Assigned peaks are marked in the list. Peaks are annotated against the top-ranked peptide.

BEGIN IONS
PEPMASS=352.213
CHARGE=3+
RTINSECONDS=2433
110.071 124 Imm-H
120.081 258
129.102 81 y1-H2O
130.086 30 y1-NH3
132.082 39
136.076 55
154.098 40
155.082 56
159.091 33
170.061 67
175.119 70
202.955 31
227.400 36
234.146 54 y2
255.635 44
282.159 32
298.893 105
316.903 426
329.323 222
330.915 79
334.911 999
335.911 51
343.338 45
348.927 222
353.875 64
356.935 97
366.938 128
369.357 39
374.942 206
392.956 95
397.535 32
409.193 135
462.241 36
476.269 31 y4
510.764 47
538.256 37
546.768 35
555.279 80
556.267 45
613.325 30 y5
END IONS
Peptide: KVTLHLESK
Conf.: probable, 90%
Modifications: none
Elemental formula: C47H83N13O14
Calculated mass: 1053.6182 Da
Intensity explained: 8%
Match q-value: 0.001
Protein match: Large ribosomal subunit protein bL33A (rpmG1, Q97R59)

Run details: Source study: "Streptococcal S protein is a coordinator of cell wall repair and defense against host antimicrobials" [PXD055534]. Organism of origin: Streptococcus pneumoniae D39. Conditions of this sample: strain: D39; material: cell lysate; medium: C+Y medium; time: exponential phase (OD600 0.2); extract: GFP-Trap pull-down. The digesting enzyme was trypsin. The instrument was Orbitrap Exploris 480.